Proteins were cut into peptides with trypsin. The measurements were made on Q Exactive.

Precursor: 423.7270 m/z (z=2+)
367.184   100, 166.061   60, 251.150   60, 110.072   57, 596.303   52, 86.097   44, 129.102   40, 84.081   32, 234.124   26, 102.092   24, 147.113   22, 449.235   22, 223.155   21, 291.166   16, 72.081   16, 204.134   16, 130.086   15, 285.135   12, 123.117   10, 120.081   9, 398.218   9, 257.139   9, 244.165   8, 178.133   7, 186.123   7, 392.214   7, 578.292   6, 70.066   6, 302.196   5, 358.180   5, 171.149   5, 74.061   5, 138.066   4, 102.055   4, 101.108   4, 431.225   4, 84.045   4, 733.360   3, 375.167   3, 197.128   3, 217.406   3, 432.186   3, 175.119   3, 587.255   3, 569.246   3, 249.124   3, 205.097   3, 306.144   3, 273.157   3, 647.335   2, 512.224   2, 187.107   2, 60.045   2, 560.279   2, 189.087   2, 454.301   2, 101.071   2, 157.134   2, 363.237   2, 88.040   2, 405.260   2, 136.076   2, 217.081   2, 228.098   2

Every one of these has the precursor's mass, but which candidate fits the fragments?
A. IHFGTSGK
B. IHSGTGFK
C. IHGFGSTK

Select A (IHFGTSGK). Matched b and y ions per candidate: 10 for A, 5 for B and 6 for C.

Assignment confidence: 0.98
Explained peaks: 60.045 is S immonium, 74.061 is T immonium, 84.081 is K-NH3 immonium, 86.097 is L/I immonium, 101.108 is K immonium, 110.072 is H immonium, 120.081 is F immonium, 129.102 is y1-H2O, 130.086 is y1-NH3, 147.113 is y1, 186.123 is y2-H2O, 187.107 is y2-NH3, 189.087 is TS internal, 204.134 is y2, 205.097 is FG internal, 223.155 is a2, 251.150 is b2, 257.139 is HF-CO internal, 273.157 is y3-H2O, 285.135 is HF internal, 291.166 is y3, 306.144 is FGT internal, 358.180 is y7-H2O²⁺, 367.184 is y7²⁺, 392.214 is y4, 398.218 is b3, 431.225 is y5-H2O, 449.235 is y5, 578.292 is y6-H2O, 596.303 is y6, 733.360 is y7